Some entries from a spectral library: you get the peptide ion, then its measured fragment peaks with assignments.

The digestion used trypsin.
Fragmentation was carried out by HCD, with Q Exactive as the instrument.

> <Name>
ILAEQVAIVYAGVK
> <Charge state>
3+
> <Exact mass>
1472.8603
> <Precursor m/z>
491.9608
|mz|INTENSITY|ion|
|:---|:---|:---|
|636.371|100|y6|
|120.081|96||
|537.303|76|y5|
|749.454|73|y7|
|129.102|63|y1-H2O|
|555.312|45|b5|
|275.208|45||
|134.993|44||
|175.119|44||
|820.490|44|y8|
|560.278|43||
|847.377|41||
|732.364|36||
|217.118|35||
|147.113|34|y1|
|199.180|32|a2|
|489.241|31||
|434.779|30||
|654.381|28|b6|
|136.076|28|imm Y|
|143.118|26||
|510.253|25||
|627.332|25||
|157.133|24||
|329.145|24|AEQ internal|
|631.317|23||
|115.087|22||
|143.081|22||
|227.175|22|b2|
|803.387|20||
|725.424|19|b7|
|235.107|19||
|374.242|19|y4|
|185.129|19||
|245.112|18||
|303.205|18|y3|
|185.164|18||
|528.263|17||
|680.862|17||
|201.124|17||
|173.129|16||
|102.055|15|imm E|
|130.086|15|y1-NH3|
|173.092|15||
|171.113|15||
|612.337|14||
|442.223|14||
|402.247|13||
|541.296|13||
|213.159|13||
|258.108|13||
|374.212|13||
|201.087|13||
|860.880|13||
|753.494|13||
|284.161|12||
|444.282|12||
|288.202|12||
|391.197|12|VYAG internal|
|219.149|11||
|363.208|11||
|200.139|11||
|197.128|10||
|344.183|10||
//
Match confidence: 0.99

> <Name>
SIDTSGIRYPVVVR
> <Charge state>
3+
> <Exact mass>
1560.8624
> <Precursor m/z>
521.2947
|mz|INTENSITY|ion|
|:---|:---|:---|
|681.379|100|y12++|
|173.128|63|a2|
|623.866|23|y11++|
|201.123|10|b2|
|320.187|9||
|672.375|9|y12-H2O++|
|573.342|8|y10++|
|175.119|6|y1|
|529.828|4|y9++|
|128.107|3||
|442.278|3||
|316.150|2|b3|
|120.081|2||
|136.076|2|imm Y|
|737.921|2|y13++|
|569.380|2|y5|
|1187.638|2||
|732.440|1|y6|
|746.347|1||
|1088.563|1||
|871.525|1||
|639.364|1||
|595.286|1||
|257.161|1|y2-NH3|
|601.851|1||
|189.087|1|TS internal|
|217.081|1|DT internal|
//
Match confidence: 0.99